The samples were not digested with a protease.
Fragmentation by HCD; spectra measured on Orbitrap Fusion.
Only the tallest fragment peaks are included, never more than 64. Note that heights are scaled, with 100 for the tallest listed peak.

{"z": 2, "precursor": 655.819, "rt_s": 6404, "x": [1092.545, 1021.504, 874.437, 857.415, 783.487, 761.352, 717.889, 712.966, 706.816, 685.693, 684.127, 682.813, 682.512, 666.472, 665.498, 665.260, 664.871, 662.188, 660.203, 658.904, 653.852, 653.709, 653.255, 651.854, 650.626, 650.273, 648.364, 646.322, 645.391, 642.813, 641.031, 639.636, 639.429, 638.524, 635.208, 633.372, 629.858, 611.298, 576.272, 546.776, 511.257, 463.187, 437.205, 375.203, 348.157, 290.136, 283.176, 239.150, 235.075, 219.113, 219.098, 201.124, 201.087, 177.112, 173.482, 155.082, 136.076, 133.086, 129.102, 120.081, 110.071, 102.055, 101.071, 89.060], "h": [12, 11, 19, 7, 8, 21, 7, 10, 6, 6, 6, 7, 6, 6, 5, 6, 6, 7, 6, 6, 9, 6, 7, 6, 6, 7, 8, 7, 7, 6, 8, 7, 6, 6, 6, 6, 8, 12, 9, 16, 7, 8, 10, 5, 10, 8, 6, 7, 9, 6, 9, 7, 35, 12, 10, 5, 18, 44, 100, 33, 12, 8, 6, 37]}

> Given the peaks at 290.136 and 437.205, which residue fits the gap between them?
Delta = 147.069; match: phenylalanine (F) (residue mass 147.068).

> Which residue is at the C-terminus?
Alanine, written A.

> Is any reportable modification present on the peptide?
Yes. The peptide carries the following: oxidation on M2.

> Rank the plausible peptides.
SM(+15.99)LDINALFAEA - 0.99

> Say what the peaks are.
201.09 -> y2-H2O+, 120.08 -> imm F, 761.35 -> b7+, 874.44 -> b8+, 1092.55 -> b10+, 1021.50 -> b9+, 437.21 -> y4+, 348.16 -> b3+, 235.08 -> b2+, 576.27 -> b5+, 219.10 -> y2+, 102.06 -> imm E, 463.19 -> b4+, 290.14 -> y3+, 857.42 -> b8-NH3+

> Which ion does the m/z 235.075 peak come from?
The m/z 235.075 peak is b2+, meaning the first 2 residues (SM), charge 1+.